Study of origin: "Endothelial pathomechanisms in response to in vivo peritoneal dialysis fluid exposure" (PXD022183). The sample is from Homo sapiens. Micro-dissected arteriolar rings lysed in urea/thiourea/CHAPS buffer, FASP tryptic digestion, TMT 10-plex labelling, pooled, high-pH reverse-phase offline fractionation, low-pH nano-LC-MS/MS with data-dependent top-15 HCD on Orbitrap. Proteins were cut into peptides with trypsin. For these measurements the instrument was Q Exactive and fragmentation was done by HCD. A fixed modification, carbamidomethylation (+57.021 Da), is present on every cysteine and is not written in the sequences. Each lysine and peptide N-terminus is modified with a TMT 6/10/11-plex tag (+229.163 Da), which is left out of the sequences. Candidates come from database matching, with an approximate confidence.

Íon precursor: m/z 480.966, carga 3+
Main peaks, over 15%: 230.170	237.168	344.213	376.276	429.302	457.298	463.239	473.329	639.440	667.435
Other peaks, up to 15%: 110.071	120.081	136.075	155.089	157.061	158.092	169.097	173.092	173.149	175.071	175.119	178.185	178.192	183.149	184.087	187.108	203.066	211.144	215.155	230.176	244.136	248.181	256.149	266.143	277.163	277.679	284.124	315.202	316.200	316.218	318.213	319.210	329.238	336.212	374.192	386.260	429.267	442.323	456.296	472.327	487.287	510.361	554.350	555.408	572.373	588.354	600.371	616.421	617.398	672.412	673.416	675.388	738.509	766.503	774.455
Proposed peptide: NIPLVSDPK (confidence 0.99)
PTMs: only the fixed ones; Matched intensity: 79%; Bonds covered: 8 of 8; Source protein: Peroxiredoxin-1 (PRDX1, Q06830); Peptide ends: one end was not made by the enzyme; Order not shown by the fragments: none
Annotated peaks: int. VS-H2O = 169.10; int. SD-CO = 175.07; int. IP-CO = 183.15; int. VS = 187.11; int. SD = 203.07; int. IP = 211.14; tag ion = 230.17; y2++ = 237.17; a1 = 316.22; b1 = 344.21; y1 = 376.28; a2 = 429.30; b2 = 457.30; y2 = 473.33; b3 = 554.35; y3 = 588.35; a4 = 639.44; b4 = 667.44; y4 = 675.39; a5 = 738.51; b5 = 766.50; y5 = 774.46